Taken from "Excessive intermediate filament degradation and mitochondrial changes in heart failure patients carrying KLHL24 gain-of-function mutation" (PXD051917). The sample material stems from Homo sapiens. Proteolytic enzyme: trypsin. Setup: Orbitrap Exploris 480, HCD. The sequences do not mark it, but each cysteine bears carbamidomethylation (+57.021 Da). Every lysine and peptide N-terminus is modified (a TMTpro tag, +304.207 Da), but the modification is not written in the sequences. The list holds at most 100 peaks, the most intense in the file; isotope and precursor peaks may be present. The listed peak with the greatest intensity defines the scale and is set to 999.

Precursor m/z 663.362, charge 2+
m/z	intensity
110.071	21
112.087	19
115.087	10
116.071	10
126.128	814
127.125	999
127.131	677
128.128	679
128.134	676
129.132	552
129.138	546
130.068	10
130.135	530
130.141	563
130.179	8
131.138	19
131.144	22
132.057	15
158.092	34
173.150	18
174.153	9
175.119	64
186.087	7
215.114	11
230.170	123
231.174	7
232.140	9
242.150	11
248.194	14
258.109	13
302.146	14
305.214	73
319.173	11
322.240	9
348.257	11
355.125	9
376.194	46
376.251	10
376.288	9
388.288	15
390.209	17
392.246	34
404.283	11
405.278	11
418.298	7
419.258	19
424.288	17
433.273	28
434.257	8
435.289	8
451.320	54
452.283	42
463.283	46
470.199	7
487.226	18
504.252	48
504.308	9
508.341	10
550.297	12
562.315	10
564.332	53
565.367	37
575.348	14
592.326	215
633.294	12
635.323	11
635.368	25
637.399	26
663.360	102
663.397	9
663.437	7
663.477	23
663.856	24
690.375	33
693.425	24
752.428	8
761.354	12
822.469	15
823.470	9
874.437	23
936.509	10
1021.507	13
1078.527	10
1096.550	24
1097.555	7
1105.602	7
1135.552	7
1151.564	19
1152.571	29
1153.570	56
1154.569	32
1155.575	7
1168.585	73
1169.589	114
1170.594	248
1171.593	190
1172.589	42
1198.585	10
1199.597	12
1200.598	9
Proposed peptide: FLQENASGR (0.99)
Monoisotopic mass: 1324.7060 Da
Explained intensity: 77%
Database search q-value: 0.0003
Observed mass: 1324.709 Da
Order not shown by the fragments: none
Labelled peaks:
| m/z | ion |
|---|---|
| 112.09 | imm(R-17) |
| 126.13 | reporter |
| 127.13 | reporter |
| 127.13 | reporter |
| 128.13 | reporter |
| 128.13 | reporter |
| 129.13 | reporter |
| 129.14 | reporter |
| 130.14 | reporter |
| 130.14 | reporter |
| 131.14 | reporter |
| 131.14 | reporter |
| 158.09 | y1-17 |
| 175.12 | y1 |
| 215.11 | y2-17 |
| 232.14 | y2 |
| 302.15 | y3-17 |
| 305.21 | cleaved tag |
| 319.17 | y3 |
| 390.21 | y4 |
| 424.29 | a1 |
| 452.28 | b1 |
| 487.23 | y5-17 |
| 504.25 | y5 |
| 565.37 | b2 |
| 633.29 | y6 |
| 663.36 | prec^2 |
| 693.43 | b3 |
| 761.35 | y7 |
| 822.47 | b4 |
| 823.47 | b4+i |
| 874.44 | y8 |
| 936.51 | b5 |